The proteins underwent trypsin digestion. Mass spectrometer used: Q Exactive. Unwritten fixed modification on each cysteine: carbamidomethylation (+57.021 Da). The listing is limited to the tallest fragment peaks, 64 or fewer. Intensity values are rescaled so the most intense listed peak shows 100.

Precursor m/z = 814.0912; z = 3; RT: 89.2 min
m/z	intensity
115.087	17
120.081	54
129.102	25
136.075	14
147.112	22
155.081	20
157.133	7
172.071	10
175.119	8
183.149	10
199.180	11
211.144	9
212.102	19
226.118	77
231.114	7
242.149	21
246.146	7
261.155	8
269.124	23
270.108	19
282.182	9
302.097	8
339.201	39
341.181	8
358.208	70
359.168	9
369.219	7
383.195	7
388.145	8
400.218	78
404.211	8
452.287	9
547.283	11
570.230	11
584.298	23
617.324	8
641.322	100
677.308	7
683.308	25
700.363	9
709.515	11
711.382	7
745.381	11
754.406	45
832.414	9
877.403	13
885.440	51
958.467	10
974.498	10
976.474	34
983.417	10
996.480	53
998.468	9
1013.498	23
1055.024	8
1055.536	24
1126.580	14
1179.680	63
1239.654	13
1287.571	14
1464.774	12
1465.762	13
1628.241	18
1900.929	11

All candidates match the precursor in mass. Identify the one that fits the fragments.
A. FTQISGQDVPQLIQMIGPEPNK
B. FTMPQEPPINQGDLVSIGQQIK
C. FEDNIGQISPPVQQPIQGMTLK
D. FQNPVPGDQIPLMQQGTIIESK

Option A.

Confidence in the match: almost certain
Identified fragments: 120.081 is imm(F) | 129.102 is y1-H2O | 147.112 is y1 | 155.081 is int GP | 212.102 is int PN | 226.118 is int PQ | 231.114 is b2-H2O | 242.149 is int QI | 261.155 is y2 | 339.201 is int PQL | 341.181 is y3-NH3 | 358.208 is y3 | 359.168 is b3-H2O | 388.145 is int SGQD | 452.287 is int PQLI | 584.298 is y5 | 641.322 is y6 | 711.382 is int PQLIQM | 754.406 is y7 | 877.403 is b8 | 885.440 is y8 | 958.467 is b9-H2O | 976.474 is b9 | 996.480 is y9-NH3 | 1013.498 is y9 | 1055.536 is b10-H2O | 1126.580 is y10 | 1239.654 is y11 | 1464.774 is y13